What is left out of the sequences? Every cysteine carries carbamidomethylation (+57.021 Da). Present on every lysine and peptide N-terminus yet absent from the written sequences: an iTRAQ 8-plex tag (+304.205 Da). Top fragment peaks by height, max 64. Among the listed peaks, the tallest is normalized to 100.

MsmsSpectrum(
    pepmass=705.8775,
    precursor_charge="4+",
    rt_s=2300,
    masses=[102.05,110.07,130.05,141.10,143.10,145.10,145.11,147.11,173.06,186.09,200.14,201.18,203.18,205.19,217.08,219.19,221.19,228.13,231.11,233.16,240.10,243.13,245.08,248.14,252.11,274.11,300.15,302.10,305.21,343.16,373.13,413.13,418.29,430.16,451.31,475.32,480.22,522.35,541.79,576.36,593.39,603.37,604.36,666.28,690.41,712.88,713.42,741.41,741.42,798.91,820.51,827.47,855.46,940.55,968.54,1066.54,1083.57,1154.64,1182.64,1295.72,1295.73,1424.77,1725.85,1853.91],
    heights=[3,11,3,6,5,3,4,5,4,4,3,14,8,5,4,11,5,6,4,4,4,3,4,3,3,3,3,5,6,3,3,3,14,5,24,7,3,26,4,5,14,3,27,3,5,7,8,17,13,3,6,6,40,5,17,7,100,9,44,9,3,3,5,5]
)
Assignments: 451.31 y1 +K, 522.35 y2 +A, 593.39 y3 +A, 820.51 y5 +IN, 418.29 b1 +L, 475.32 b2 +G, 604.36 b3 +E, 741.42 b4 +H, 855.46 b5 +N, 968.54 b6 +I, 1083.57 b7 +D, 1182.64 b8 +V, 1295.72 b9 +L, 1424.77 b10 +E, 712.88 b10 2+, 690.41 y4-NH3, 1066.54 b7-NH3, 576.36 a3, 713.42 a4, 827.47 a5, 940.55 a6, 1154.64 a8, 186.09 NA internal, 200.14 NI-CO internal, 228.13 NI internal, 243.13 LE internal, 252.11 HN internal, 300.15 LEG internal, 343.16 NID internal, 480.22 HNID internal, 102.05 imm E, 110.07 imm H, 305.21 intact tag
Candidate: LGEHNIDVLEGNEQFINAAK as its M+1 isotope (prob. 0.90)
Modified residues: only the fixed ones | Monoisotopic mass: 2818.5075 Da | Neutral mass: 2819.481 Da (M+1 peak)

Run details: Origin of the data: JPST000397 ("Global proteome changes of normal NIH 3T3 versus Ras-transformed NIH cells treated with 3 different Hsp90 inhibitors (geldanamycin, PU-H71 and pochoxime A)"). Species: Mus musculus. Sample conditions: material: cultured fibroblast cells; time: 24 h treatment; medium: DMEM with 10% fetal bovine serum; mixed in run: normal NIH-3T3 and Ras-transformed NIH-3T3 cells treated with vehicle (DMSO), geldanamycin, PU-H71 or pochoxime A. enzyme=trypsin. Instrument of acquisition: TripleTOF 5600.